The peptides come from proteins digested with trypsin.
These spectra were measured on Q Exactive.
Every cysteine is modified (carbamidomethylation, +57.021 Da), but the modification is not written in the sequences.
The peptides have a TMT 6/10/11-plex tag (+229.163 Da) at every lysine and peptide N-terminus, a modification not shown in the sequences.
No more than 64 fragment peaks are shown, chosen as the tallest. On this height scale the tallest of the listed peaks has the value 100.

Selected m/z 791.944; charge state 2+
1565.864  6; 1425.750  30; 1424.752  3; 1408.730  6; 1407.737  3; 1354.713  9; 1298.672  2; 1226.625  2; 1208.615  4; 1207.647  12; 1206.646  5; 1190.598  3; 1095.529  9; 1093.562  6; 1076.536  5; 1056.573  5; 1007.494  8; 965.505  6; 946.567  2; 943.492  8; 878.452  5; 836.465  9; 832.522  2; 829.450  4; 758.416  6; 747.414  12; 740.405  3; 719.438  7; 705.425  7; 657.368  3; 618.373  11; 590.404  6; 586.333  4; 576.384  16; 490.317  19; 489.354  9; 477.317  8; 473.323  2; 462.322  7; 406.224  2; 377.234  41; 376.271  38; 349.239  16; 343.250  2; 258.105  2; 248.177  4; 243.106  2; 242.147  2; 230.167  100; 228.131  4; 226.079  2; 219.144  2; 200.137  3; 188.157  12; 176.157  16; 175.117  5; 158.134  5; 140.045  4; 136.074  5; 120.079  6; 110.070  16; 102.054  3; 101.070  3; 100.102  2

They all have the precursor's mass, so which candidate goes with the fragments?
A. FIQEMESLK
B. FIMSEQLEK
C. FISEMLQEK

Option A. Per candidate, the matched b and y ions number 14 for A, 7 for B and 6 for C.

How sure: firm
Fragment annotation: 101.07 -> Imm-Q, 102.05 -> Imm-E, 120.08 -> Imm-F, 230.17 -> intact tag, 242.15 -> internal IQ, 258.11 -> internal QE, 349.24 -> a1, 376.27 -> y1, 377.23 -> b1, 462.32 -> a2, 489.35 -> y2, 490.32 -> b2, 576.38 -> y3, 618.37 -> b3, 705.43 -> y4, 747.41 -> b4, 836.47 -> y5, 878.45 -> b5, 965.51 -> y6, 1007.49 -> b6, 1076.54 -> y7-NH3, 1093.56 -> y7, 1206.65 -> y8